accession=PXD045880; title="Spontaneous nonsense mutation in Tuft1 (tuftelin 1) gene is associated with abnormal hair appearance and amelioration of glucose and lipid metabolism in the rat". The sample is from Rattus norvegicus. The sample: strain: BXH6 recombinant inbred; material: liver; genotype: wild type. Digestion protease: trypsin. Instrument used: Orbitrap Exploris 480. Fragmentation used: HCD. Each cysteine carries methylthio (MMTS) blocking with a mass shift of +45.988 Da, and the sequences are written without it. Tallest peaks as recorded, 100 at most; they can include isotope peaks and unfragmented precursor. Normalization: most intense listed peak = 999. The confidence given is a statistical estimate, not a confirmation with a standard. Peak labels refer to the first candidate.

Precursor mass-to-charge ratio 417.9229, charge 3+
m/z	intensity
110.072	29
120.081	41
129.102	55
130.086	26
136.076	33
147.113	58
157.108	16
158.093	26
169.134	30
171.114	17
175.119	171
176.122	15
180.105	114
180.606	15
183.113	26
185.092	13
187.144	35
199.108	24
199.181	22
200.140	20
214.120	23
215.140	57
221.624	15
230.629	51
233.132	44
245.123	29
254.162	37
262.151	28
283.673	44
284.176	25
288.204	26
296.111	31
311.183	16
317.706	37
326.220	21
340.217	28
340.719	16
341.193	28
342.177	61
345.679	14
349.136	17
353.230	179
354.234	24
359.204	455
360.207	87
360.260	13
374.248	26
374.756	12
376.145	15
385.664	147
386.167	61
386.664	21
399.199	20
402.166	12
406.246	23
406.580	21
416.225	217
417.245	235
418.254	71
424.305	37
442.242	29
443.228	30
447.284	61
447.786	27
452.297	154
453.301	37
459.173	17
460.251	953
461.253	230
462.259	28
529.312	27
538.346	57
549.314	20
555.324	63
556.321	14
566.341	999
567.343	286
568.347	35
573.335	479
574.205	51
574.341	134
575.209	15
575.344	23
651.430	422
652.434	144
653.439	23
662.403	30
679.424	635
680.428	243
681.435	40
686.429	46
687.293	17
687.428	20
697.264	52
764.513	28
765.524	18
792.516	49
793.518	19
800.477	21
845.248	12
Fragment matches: 157.108: y1-H2O | 158.093: y1-NH3 | 171.114: int TP-CO | 175.119: y1 | 176.122: y1 M+1 | 180.105: y3 2+ | 180.606: y3 2+ M+1 | 185.092: int PS | 187.144: int IT-CO | 199.108: int TP | 214.120: int VN | 215.140: int IT | 221.624: y4-H2O 2+ | 230.629: y4 2+ | 245.123: y2-NH3 | 254.162: b2 | 262.151: y2 | 283.673: b5 2+ | 284.176: b5 2+ M+1 | 340.217: b6 2+ | 340.719: b6 2+ M+1 | 341.193: y3-H2O | 342.177: y3-NH3 | 353.230: b3 | 354.234: b3 M+1 | 359.204: y3 | 360.207: y3 M+1 | 424.305: a4 | 442.242: y4-H2O | 443.228: y4-NH3 | 447.284: b8 2+ | 447.786: b8 2+ M+1 | 452.297: b4 | 453.301: b4 M+1 | 460.251: y4 | 461.253: y4 M+1 | 462.259: y4 M+2 | 538.346: a5 | 549.314: b5-NH3 | 555.324: y5-H2O | 566.341: b5 | 567.343: b5 M+1 | 568.347: b5 M+2 | 573.335: y5 | 574.341: y5 M+1 | 575.344: y5 M+2 | 651.430: a6 | 652.434: a6 M+1 | 653.439: a6 M+2 | 662.403: b6-NH3 | 679.424: b6 | 680.428: b6 M+1 | 681.435: b6 M+2 | 764.513: a7 | 792.516: b7 | 793.518: b7 M+1
Best hit: RPVVNIITPSR
Reliability: 99%
Other possibilities: -
Modified residues: none | Formula: C55H98N18O15 | Calculated mass: 1250.7459 Da | Mass error: +0.8 ppm | Share of listed intensity explained: 80% | Bonds covered: 9 of 10 | Source protein: Kynureninase (Kynu, P70712) | Position in protein: 385-395